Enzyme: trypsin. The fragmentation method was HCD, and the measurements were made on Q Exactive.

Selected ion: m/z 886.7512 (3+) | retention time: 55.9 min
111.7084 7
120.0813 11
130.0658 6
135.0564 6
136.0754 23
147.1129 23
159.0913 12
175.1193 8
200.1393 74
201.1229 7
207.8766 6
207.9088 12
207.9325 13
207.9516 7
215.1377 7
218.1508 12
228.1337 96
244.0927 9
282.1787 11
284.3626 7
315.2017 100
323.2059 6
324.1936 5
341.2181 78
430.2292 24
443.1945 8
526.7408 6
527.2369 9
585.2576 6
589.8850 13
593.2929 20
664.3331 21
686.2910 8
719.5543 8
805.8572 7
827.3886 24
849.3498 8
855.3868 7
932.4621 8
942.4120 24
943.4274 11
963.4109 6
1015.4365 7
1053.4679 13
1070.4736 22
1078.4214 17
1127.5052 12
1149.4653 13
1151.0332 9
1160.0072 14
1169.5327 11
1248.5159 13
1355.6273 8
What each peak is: y1 = 147.1129 | y2 = 218.1508 | y3 = 315.2017 | y4 = 430.2292 | y5 = 593.2929 | y6 = 664.3331 | y7 = 827.3886 | y8 = 942.4120 | y9 = 1070.4736 | y10 = 1169.5327 | y12 = 1355.6273 | b2 = 228.1337 | b3 = 341.2181 | y2-NH3 = 201.1229 | y9-NH3 = 1053.4679 | y9-H2O++ = 526.7408 | y9-NH3++ = 527.2369 | b3-H2O = 323.2059 | b3-NH3 = 324.1936 | a2 = 200.1393 | internal-QD = 244.0927 | internal-PPTM(+15.99) = 443.1945 | internal-PPTM(+15.99)WG = 686.2910 | Y immonium = 136.0754 | W immonium = 159.0913
Sequence: NLIPPTM(+15.99)WGYNDAVQDYAYDPAK
Confidence: 90%
Other candidates: n/a
Modified residues: oxidation on M7; Chemical formula: C121H172N28O38S; Calculated mass: 2657.2108 Da; Matched intensity: 71%; Backbone bonds with an ion: 13 of 22; Residues the ladder does not order: N1-L2, P4-N11, D12-A13